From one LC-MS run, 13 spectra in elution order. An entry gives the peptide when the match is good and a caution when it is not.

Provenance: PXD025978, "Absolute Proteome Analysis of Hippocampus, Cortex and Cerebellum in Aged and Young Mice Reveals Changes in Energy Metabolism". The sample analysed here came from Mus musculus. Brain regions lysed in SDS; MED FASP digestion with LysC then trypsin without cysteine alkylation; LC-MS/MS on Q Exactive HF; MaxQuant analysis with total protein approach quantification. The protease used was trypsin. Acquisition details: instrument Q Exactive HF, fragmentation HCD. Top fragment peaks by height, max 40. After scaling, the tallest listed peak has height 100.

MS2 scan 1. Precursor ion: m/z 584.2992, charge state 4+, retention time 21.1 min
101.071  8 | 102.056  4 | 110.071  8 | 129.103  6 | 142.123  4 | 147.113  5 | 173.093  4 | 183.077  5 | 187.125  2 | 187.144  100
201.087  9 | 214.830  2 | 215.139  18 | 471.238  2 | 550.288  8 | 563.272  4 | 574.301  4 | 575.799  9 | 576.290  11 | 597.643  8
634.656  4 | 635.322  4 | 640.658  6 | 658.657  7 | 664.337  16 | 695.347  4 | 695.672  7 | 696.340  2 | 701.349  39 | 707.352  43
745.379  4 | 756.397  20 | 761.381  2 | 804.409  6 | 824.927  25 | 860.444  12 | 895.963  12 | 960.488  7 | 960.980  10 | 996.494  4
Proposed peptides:
* TIEAEAAHGTVTRHYREHQK (good)
Precursor error: +2.2 ppm; Taxon: Mus musculus; Measured neutral mass: 2333.168 Da
Peak identities:
ion	m/z
y1	147.113
y6	860.444
y12(2+)	756.397
y13(2+)	824.927
y13(3+)	550.288
y15(2+)	895.963
y15(3+)	597.643
y16(2+)	960.488
y16(3+)	640.658
y17(3+)	664.337
y18(3+)	707.352
b2	215.139
y1-H2O	129.103
a2	187.144
internal EA-CO	173.093
internal EA-H2O	183.077
internal EA	201.087
imm(Q)	101.071
imm(E)	102.056
imm(H)	110.071

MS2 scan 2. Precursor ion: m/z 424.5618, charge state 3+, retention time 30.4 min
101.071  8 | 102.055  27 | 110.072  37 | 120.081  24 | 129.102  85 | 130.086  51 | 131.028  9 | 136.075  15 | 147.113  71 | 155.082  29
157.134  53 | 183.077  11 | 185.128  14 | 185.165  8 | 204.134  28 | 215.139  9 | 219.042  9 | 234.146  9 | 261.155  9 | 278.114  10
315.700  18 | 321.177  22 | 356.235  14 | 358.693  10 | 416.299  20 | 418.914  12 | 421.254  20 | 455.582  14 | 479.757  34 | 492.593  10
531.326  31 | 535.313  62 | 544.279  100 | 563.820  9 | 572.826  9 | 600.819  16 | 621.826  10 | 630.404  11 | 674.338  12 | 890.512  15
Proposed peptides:
* ALELEQERQR (good)
Precursor error: +0.5 ppm; Taxon: Mus musculus; Measured neutral mass: 1270.664 Da
Peak identities:
ion	m/z
y5(2+)	358.693
y7(2+)	479.757
y8(2+)	544.279
y9(2+)	600.819
b2	185.128
a2	157.134
imm(Q)	101.071
imm(E)	102.055

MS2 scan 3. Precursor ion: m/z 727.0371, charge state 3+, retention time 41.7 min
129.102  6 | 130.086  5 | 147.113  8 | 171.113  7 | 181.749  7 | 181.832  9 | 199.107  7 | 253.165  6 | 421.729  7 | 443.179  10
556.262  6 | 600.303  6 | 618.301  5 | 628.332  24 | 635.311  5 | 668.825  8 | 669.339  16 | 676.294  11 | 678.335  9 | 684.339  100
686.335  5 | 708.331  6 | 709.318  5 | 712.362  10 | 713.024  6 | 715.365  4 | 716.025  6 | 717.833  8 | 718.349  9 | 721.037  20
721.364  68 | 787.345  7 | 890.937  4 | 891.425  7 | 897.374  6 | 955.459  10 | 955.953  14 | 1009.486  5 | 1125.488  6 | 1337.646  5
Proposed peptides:
* IRETGERPSNEEIMRFSK (good)
Precursor error: +2.0 ppm; Taxon: Mus musculus; Measured neutral mass: 2178.089 Da
Peak identities:
ion	m/z
y1	147.113
y11	1337.646
y11(2+)	669.339
y15(2+)	890.937
y16(2+)	955.459
b6	686.335
b7(2+)	421.729
b11(2+)	635.311
y1-H2O	129.102
y1-NH3	130.086
b2-NH3	253.165
b9-NH3	1009.486
b15-NH3(2+)	891.425
precursor-H2O(3+)	721.037
precursor-NH3(3+)	721.364
y16(2+) M+1	955.953

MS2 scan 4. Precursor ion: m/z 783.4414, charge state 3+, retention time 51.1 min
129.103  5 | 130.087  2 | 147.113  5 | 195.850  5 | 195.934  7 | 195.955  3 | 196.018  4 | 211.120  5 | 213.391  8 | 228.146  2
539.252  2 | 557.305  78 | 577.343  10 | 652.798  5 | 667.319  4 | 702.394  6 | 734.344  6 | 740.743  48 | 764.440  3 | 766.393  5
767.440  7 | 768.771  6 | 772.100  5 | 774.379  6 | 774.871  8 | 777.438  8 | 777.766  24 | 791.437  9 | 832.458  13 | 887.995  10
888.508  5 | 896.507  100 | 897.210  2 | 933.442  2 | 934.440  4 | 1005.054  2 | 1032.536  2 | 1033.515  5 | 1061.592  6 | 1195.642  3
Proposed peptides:
* ARLTDPIPTTETSIAPRQRPK (good)
Precursor error: +2.2 ppm; Taxon: Mus musculus; Measured neutral mass: 2347.302 Da
Peak identities:
ion	m/z
y1	147.113
y10(2+)	577.343
y14(2+)	791.437
y16(2+)	896.507
b2	228.146
b5	557.305
b7	767.440
b11	1195.642
y1-H2O	129.103
y1-NH3	130.087
y16-NH3(2+)	887.995
b2-NH3	211.120
precursor-H2O(3+)	777.438
precursor-NH3(3+)	777.766

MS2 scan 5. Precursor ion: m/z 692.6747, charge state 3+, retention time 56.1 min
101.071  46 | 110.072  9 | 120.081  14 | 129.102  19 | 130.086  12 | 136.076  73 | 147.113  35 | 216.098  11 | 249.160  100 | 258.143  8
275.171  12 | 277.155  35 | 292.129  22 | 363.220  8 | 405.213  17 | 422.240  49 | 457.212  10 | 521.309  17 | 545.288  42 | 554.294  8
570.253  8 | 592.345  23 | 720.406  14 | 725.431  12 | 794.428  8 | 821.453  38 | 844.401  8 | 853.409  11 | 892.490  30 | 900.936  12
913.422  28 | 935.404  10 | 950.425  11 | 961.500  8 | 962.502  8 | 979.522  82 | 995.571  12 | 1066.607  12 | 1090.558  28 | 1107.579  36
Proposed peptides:
* DFMRQAGEVTFADAHRPK (tentative)
Measured neutral mass: 2075.002 Da
Peak identities:
ion	m/z
y1	147.113
y7	794.428
b8	935.404
y1-H2O	129.102
y1-NH3	130.086
imm(Q)	101.071
imm(H)	110.072
imm(F)	120.081

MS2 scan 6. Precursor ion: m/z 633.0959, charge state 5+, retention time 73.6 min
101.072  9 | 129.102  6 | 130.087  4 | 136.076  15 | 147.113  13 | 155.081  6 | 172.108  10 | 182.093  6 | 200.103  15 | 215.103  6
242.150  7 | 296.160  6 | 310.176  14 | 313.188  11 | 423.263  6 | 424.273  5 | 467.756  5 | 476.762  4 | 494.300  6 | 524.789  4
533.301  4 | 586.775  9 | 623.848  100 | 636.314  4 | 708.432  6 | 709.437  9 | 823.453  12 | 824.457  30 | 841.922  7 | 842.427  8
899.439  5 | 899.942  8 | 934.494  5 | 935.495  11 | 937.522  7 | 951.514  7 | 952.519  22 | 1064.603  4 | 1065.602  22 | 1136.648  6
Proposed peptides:
* IQSHSRGEYNVYSTFQSHEPEFDYLK (tentative)
Measured neutral mass: 3160.443 Da
Peak identities:
ion	m/z
y1	147.113
y3	423.263
b2	242.150
b10(2+)	586.775
b11(2+)	636.314
y1-H2O	129.102
y1-NH3	130.087
imm(Q)	101.072
imm(Y)	136.076
Looks chimeric with: QALQDTLALYK (2+), giving b2 200.103, y2 310.176, b3 313.188, y4 494.300, y6 708.432, y7 823.453, y8 951.514, y9 1064.603

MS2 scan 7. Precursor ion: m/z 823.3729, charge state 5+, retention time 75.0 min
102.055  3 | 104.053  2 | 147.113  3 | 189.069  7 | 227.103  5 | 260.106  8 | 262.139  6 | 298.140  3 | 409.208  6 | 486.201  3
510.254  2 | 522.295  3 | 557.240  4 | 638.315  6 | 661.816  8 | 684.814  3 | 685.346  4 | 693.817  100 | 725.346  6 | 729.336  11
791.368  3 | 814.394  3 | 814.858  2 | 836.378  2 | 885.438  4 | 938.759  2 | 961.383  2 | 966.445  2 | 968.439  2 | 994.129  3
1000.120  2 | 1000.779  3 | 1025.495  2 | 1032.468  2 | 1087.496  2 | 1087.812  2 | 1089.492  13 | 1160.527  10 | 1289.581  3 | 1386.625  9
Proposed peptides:
* TGTLTQNRMTVAHM[+15.9949]WFDNQIHEADTTEDQSGATFDK (tentative)
* TGTLTQNRM[+15.9949]TVAHMWFDNQIHEADTTEDQSGATFDK (tentative)
These differ only in where the modification sits.
Taxon: Mus musculus; Measured neutral mass: 4111.828 Da
Peak identities (best match):
ion	m/z
y1	147.113
y2	262.139
y3	409.208
y4	510.254
y6	638.315
y7	725.346
y9	968.439
b24(3+)	938.759
y8-NH3	836.378
imm(E)	102.055
imm(M)	104.053
Looks chimeric with: MGAPEAGM[+15.9949]AEYLFDK (2+), giving b2 189.069, b3 260.106, b5 486.201, y4 522.295, b6 557.240, y6 814.394, y7 885.438, y8 1032.468, y9 1089.492, y10 1160.527, y12 1386.625

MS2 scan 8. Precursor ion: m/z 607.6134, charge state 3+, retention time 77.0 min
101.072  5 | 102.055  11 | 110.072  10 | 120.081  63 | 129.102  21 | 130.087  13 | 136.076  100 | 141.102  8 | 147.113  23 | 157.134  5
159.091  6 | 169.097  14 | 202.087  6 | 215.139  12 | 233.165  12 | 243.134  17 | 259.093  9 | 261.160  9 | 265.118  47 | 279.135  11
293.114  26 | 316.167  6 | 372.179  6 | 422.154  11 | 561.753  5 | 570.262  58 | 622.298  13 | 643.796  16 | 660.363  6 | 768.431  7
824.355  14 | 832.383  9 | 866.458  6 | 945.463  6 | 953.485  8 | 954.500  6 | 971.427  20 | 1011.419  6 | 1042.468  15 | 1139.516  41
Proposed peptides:
* YEELFPAFSDSRECK (firm)
Precursor error: +5.3 ppm; Taxon: Mus musculus; Measured neutral mass: 1819.818 Da
Peak identities:
ion	m/z
y1	147.113
y5	622.298
y7	824.355
y8	971.427
y9	1042.468
y10	1139.516
y10(2+)	570.262
y11(2+)	643.796
b2	293.114
b3	422.154
y1-H2O	129.102
y1-NH3	130.087
y10-NH3(2+)	561.753
b7-H2O	832.383
a2	265.118
internal PA-CO	141.102
internal PA	169.097
internal EL-CO	215.139
internal LF-CO	233.165
internal EL	243.134
internal EE	259.093
internal LF	261.160
internal FPA	316.167
internal EEL	372.179
imm(E)	102.055
imm(F)	120.081
imm(Y)	136.076

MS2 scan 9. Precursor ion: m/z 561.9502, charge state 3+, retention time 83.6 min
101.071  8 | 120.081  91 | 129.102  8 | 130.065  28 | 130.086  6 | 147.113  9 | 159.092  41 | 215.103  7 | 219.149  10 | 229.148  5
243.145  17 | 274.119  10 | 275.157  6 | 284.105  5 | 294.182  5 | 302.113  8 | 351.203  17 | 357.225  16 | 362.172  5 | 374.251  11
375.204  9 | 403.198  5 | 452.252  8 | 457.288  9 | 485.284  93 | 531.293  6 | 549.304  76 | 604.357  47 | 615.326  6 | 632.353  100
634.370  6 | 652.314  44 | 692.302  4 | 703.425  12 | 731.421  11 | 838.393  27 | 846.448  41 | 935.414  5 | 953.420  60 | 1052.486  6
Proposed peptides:
* RSIQFVDWCPTGFK (firm)
Precursor error: +2.9 ppm; Measured neutral mass: 1682.829 Da
Peak identities:
ion	m/z
y1	147.113
y2	294.182
y3	351.203
y4	452.252
y5	549.304
y5(2+)	275.157
y6	652.314
y7	838.393
y8	953.420
y9	1052.486
b3	357.225
b4	485.284
b4(2+)	243.145
b5	632.353
b6	731.421
b7	846.448
y1-H2O	129.102
y1-NH3	130.086
y5-H2O	531.293
y8-H2O	935.414
b5-NH3	615.326
a4	457.288
a5	604.357
a6	703.425
internal VD	215.103
internal DW-CO	274.119
internal DW	302.113
internal FVD	362.172
internal QFV	375.204
internal PTGF	403.198
imm(Q)	101.071
imm(F)	120.081
imm(W)	159.092

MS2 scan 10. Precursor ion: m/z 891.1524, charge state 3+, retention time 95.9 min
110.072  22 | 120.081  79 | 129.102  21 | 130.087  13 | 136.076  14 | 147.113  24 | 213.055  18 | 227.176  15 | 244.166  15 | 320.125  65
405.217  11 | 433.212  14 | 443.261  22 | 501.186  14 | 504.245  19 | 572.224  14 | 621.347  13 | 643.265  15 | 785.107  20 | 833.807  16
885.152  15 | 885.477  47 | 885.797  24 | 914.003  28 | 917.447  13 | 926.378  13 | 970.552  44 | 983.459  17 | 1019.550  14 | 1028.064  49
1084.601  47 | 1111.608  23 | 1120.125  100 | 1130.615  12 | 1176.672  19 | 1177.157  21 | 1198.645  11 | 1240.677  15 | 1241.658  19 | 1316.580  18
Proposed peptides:
* GDFIALDLGGSSFRILRVQVNHEK (good)
Precursor error: +4.2 ppm; Taxon: Mus musculus; Measured neutral mass: 2670.435 Da
Peak identities:
ion	m/z
y1	147.113
y15(2+)	885.477
y16(2+)	914.003
y17(2+)	970.552
y18(2+)	1028.064
y19(2+)	1084.601
y20(2+)	1120.125
y21(2+)	1176.672
y22(3+)	833.807
b3	320.125
b4	433.212
b5	504.245
b22(2+)	1198.645
y1-H2O	129.102
y1-NH3	130.087
y18-NH3(2+)	1019.550
y20-NH3(2+)	1111.608
a4	405.217
precursor-H2O(3+)	885.152
internal IL	227.176
imm(H)	110.072
imm(F)	120.081

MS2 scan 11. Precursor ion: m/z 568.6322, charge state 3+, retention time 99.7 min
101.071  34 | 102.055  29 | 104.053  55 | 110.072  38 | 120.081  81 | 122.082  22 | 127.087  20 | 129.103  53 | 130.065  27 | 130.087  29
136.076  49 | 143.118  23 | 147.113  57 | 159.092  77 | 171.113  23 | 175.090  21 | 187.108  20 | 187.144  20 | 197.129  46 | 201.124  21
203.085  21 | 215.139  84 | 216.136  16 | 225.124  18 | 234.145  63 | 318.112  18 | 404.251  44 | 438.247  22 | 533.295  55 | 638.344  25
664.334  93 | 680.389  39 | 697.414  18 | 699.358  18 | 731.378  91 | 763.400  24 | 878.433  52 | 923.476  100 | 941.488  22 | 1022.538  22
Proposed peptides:
* ELWRIQDVMEGLSK (firm)
Precursor error: +2.1 ppm; Taxon: Mus musculus; Measured neutral mass: 1702.875 Da
Peak identities:
ion	m/z
y1	147.113
y2	234.145
y4	404.251
y5	533.295
y6	664.334
y7	763.400
y8	878.433
y11(2+)	638.344
y12(2+)	731.378
b7	941.488
y1-H2O	129.103
y1-NH3	130.087
y2-H2O	216.136
b2-H2O	225.124
b5-H2O	680.389
b7-H2O	923.476
b8-H2O	1022.538
a1	102.055
a2	215.139
internal GL-CO	143.118
internal GL	171.113
internal LS	201.124
internal MEG	318.112
imm(Q)	101.071
imm(M)	104.053
imm(W)	159.092

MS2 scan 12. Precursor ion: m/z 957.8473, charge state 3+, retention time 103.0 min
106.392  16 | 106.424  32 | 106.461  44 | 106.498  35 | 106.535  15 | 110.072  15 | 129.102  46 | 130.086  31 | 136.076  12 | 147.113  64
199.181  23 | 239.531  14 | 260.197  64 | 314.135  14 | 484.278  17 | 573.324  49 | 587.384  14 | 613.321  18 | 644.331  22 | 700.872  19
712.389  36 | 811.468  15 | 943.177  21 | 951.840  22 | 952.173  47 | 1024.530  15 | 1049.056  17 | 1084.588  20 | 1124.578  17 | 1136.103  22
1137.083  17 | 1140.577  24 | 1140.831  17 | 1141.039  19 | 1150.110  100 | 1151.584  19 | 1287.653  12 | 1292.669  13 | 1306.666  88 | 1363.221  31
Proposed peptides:
* TRNTMSLLAANNLLAGLRGEAMPSELK (good)
Precursor error: +3.3 ppm; Taxon: Mus musculus; Measured neutral mass: 2870.520 Da
Peak identities:
ion	m/z
y1	147.113
y2	260.197
y5	573.324
b12	1287.653
b12(2+)	644.331
b13(2+)	700.872
b20(2+)	1049.056
b21(2+)	1084.588
b22(2+)	1150.110
b25(2+)	1306.666
b26(2+)	1363.221
y1-H2O	129.102
y1-NH3	130.086
precursor-H2O(3+)	951.840
precursor-NH3(3+)	952.173
internal PSE	314.135

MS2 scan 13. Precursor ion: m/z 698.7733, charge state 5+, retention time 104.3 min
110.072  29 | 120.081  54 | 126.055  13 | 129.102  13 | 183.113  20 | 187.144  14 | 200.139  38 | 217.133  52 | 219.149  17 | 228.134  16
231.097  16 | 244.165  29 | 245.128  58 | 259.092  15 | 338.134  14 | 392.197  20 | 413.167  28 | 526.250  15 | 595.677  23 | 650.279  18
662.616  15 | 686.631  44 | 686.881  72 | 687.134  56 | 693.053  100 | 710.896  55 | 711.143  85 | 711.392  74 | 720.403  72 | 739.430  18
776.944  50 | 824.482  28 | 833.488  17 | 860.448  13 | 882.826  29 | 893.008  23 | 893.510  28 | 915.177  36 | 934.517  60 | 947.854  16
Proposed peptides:
* EEPFFPPPEEFVFIHAVPVEERVRTAVPPK (good)
Precursor error: +4.8 ppm; Taxon: Mus musculus; Measured neutral mass: 3488.830 Da
Peak identities:
ion	m/z
y2	244.165
y13(2+)	739.430
y15(2+)	824.482
y16(2+)	893.008
y16(3+)	595.677
y23(3+)	882.826
y24(3+)	915.177
b2	259.092
b5	650.279
y1-H2O	129.102
b3-H2O	338.134
a2	231.097
internal PFF	392.197
imm(H)	110.072
imm(F)	120.081
y16(2+) M+1	893.510